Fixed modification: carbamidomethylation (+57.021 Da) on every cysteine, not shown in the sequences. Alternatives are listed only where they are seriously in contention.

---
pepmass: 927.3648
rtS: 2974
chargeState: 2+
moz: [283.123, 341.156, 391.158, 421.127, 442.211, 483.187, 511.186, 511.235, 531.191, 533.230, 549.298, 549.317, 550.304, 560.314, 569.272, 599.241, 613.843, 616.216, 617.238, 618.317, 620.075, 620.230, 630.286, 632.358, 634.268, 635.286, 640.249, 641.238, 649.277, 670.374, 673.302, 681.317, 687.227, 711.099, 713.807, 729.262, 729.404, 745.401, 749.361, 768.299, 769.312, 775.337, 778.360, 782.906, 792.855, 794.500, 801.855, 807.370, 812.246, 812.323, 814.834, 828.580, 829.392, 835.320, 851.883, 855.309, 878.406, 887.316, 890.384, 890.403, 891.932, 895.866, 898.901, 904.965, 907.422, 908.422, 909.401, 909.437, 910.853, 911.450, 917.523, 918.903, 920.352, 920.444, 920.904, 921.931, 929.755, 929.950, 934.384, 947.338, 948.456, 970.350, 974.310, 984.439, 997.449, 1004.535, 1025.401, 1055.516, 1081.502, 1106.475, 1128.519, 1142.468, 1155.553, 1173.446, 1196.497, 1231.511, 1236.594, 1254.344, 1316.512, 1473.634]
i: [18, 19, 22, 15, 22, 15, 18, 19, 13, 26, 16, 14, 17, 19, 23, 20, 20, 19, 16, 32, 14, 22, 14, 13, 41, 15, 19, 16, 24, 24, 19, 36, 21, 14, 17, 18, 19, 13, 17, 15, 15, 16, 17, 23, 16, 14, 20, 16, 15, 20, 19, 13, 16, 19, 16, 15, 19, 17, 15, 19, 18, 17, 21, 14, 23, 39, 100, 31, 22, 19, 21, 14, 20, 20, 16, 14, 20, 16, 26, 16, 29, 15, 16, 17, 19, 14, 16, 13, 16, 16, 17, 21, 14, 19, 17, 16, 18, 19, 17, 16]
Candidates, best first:
* DMYTFDSSPEAAQQTY (0.35)
Precursor neutral mass: 1852.715 Da
Fragment matches: y2 (283.123) | y6 (681.317) | y8 (907.422) | y11 (1196.497) | b4 (511.186) | b8 (947.338) | b10 (1173.446) | y8-NH3 (890.384) | b5-H2O (640.249) | a4 (483.187)

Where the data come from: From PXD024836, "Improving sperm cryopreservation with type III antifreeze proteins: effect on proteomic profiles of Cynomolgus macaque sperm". Proteins were proteolysed with trypsin. The mass spectrometer used for acquisition was timsTOF Pro.